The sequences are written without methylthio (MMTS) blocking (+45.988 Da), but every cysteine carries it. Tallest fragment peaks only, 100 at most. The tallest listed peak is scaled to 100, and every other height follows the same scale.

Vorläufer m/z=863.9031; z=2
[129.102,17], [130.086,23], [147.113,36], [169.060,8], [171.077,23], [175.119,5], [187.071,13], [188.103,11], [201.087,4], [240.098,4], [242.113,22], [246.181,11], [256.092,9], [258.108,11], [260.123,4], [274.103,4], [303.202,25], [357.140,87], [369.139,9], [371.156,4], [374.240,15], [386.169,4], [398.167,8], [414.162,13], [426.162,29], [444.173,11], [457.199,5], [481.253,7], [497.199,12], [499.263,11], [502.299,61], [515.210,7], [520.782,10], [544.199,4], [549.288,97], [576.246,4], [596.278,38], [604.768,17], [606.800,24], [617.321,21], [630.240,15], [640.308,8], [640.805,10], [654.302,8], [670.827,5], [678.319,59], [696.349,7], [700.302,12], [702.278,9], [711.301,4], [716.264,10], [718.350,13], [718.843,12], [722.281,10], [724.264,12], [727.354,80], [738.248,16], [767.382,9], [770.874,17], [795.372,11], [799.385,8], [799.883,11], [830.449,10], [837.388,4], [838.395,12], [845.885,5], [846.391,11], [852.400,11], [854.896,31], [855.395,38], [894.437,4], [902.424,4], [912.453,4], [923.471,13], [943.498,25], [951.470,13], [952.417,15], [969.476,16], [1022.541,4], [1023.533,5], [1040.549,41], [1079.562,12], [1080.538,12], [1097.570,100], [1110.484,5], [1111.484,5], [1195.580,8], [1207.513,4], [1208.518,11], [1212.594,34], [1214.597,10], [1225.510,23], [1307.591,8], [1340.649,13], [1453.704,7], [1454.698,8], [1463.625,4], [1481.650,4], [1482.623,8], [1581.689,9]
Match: EGSP(ox)GADGPP(ox)GRDGAAGVK
Certainty: 90%
Other possibilities: -
Mods: oxidation on P4 and oxidation on P10 | Formula: C69H111N23O29 | Explained intensity: 74% | Bond coverage: 16 of 18 | From protein: Collagen alpha-1(II) chain (COL2A1, P02458) | Residues: 1037-1055
Marked peaks:
129.102 y1-H2O+
130.086 y1-NH3+
147.113 y1+
169.060 b2-H2O+
171.077 internal P(ox)G
187.071 b2+
201.087 internal SP(ox)
240.098 internal GSP(ox)-H2O
242.113 internal P(ox)GA
246.181 y2+
256.092 b3-H2O+
258.108 internal GSP(ox)
274.103 b3+
303.202 y3+
357.140 internal P(ox)GAD
369.139 b4-H2O+
374.240 y4+
414.162 internal P(ox)GADG
426.162 b5-H2O+
444.173 b5+
497.199 b6-H2O+
502.299 y6+
515.210 b6+
520.782 y11++
549.288 y12++
596.278 internal PP(ox)GRDG
606.800 y13++
617.321 y7+
630.240 b7+
670.827 y15++
718.350 y16-H2O++
718.843 y16-NH3++
727.354 y16++
770.874 y17++
799.385 y18++
799.883 y18++ M+1
830.449 y9+
854.896 precursor-H2O++
855.395 precursor-NH3++
943.498 y10+
1022.541 y11-H2O+
1023.533 y11-NH3+
1040.549 y11+
1079.562 y12-H2O+
1080.538 y12-NH3+
1097.570 y12+
1110.484 b12+
1111.484 b12+ M+1
1195.580 y13-NH3+
1207.513 b13-H2O+
1212.594 y13+
1225.510 b13+
1340.649 y15+
1453.704 y16+
1454.698 y16+ M+1
1463.625 b17-H2O+

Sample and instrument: Sample species: Homo sapiens. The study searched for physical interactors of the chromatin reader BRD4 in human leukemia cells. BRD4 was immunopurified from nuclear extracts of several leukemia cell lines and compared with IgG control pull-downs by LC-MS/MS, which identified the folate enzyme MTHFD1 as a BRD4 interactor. The sample: material: nuclear extract of leukemia cells; treatment: IgG control pull-down; extract: BRD4 immunopurification, on-bead digest. For digestion, trypsin was used. Note that the data were acquired on Q Exactive with HCD fragmentation.